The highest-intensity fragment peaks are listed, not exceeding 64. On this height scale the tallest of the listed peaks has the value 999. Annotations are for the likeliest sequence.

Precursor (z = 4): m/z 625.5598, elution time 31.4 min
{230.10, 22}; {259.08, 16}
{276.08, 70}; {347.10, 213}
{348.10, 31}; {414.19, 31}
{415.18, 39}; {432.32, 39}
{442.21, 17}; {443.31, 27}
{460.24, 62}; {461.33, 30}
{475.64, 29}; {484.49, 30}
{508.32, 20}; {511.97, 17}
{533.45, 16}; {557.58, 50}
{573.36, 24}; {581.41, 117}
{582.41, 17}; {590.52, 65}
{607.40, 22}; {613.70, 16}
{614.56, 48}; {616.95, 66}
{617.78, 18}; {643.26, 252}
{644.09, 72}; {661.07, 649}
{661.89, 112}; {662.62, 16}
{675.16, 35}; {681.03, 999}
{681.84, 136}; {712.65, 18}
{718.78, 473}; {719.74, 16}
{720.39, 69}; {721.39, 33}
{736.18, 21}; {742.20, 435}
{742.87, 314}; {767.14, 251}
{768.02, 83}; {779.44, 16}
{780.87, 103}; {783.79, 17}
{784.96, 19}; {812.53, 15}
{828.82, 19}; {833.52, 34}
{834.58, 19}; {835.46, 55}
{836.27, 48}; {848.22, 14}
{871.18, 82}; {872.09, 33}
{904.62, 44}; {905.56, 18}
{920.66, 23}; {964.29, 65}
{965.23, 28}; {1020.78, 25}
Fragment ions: [(347.10, "y3 or b3"), (460.24, "b4"), (573.36, "b5"), (581.41, "b11-H2O^2 or y15^3"), (590.52, "b11^2"), (643.26, "y17^3 or y6-NH3"), (661.07, "y11^2"), (681.03, "y18^3"), (767.14, "y13^2"), (780.87, "y21^3"), (835.46, "y14^2"), (871.18, "y15^2"), (1020.78, "y18^2")]
Proposed sequence: C[Carbamidomethyl]DAIISVAHPDFRDELIAEAEK - 0.99
PTMs: carbamidomethylation on C1
Elemental formula: C108H171N29O37S
Monoisotopic mass: 2498.2111 Da
Precursor mass error: -0.4 ppm
Matched intensity: 50%
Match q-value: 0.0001
Measured neutral mass: 2498.210 Da
Order not fixed by the main ion series: D2-I4, S6-V7, P10-D11, F12-K22

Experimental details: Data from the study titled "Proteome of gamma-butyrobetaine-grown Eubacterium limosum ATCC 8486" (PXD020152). Sample: Eubacterium limosum. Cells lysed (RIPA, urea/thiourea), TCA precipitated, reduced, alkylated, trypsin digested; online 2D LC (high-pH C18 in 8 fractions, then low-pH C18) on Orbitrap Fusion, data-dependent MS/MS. Peptides were generated by digestion with trypsin. Acquisition was done on Orbitrap Fusion. Expect fragment mass errors of up to 0.5 m/z.